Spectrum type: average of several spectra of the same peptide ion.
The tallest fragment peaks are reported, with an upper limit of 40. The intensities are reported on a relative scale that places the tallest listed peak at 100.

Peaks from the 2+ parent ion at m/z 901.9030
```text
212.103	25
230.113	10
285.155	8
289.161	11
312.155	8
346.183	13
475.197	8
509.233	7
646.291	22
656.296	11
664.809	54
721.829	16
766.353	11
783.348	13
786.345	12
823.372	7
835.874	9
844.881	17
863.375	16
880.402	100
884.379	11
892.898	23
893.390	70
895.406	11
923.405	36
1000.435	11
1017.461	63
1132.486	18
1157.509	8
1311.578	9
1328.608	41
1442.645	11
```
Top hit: GTAMNPVDHPHGGGEGRN 99%
Molecular formula: C72H111N27O26S
Bond coverage: 11 of 17
Protein: Large ribosomal subunit protein uL2 (rplB, P60422)
Taxon: Escherichia coli
Order not fixed by the main ion series: G1-A3, P6-V7, G12-E15
Fragment annotation:
```text
212.103	25 "b3-H2O"
230.113	10 "b3"
285.155	8 "?"
289.161	11 "y2"
312.155	8 "int PVD"
346.183	13 "y3"
475.197	8 "b5"
509.233	7 "y10++"
646.291	22 "y7"
656.296	11 "?"
664.809	54 "?"
721.829	16 "y14++"
766.353	11 "?"
783.348	13 "y8"
786.345	12 "b8"
823.372	7 "?"
835.874	9 "b17++"
844.881	17 "?"
863.375	16 "y9-NH3"
880.402	100 "y9"
884.379	11 "?"
892.898	23 "parent-H2O++"
893.390	70 "parent-NH3++"
895.406	11 "a9"
923.405	36 "b9"
1000.435	11 "y10-NH3"
1017.461	63 "y10"
1132.486	18 "y11"
1157.509	8 "b11"
1311.578	9 "?"
1328.608	41 "?"
1442.645	11 "y14"
```

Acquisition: The specimen is from Escherichia coli. Method used for fragmentation: HCD.